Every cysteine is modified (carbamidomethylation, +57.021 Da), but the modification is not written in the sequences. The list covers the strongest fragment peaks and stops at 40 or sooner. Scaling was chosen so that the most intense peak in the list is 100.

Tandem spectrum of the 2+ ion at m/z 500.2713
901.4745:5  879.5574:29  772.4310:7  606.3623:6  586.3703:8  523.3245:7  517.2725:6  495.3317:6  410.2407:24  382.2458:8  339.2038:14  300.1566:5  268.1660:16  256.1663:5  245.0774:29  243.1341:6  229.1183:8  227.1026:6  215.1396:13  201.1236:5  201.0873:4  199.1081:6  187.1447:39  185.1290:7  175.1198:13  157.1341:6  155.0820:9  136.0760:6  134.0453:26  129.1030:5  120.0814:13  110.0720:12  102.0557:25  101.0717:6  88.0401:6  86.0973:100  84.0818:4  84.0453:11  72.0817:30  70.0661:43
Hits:
1. TLPGLAALED - 60%
Neutral mass: 998.528 Da
Peak labels:
901.4745:5[none]  879.5574:29[none]  772.4310:7[none]  606.3623:6[b7-H2O]  586.3703:8[none]  523.3245:7[internal-PGLAAL]  517.2725:6[none]  495.3317:6[none]  410.2407:24[internal-PGLAA]  382.2458:8[none]  339.2038:14[internal-PGLA]  300.1566:5[none]  268.1660:16[internal-LPG]  256.1663:5[internal-LAA]  245.0774:29[y2-H2O]  243.1341:6[internal-LE]  229.1183:8[none]  227.1026:6[none]  215.1396:13[b2]  201.1236:5[none]  201.0873:4[none]  199.1081:6[none]  187.1447:39[a2]  185.1290:7[internal-LA]  175.1198:13[none]  157.1341:6[internal-LA-CO]  155.0820:9[internal-PG]  136.0760:6[none]  134.0453:26[y1]  129.1030:5[none]  120.0814:13[none]  110.0720:12[none]  102.0557:25[E immonium]  101.0717:6[none]  88.0401:6[D immonium]  86.0973:100[L/I immonium]  84.0818:4[none]  84.0453:11[E-H2O immonium]  72.0817:30[none]  70.0661:43[P immonium]

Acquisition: Sampled organism(s): Streptomyces rimosus subsp. rimosus. Experimental condition: material: cells. The protein sample was treated with trypsin for digestion. The data come from Q Exactive HF. Peaks come from MaxQuant's processed lists, in which most multiply charged fragments are given as 1+.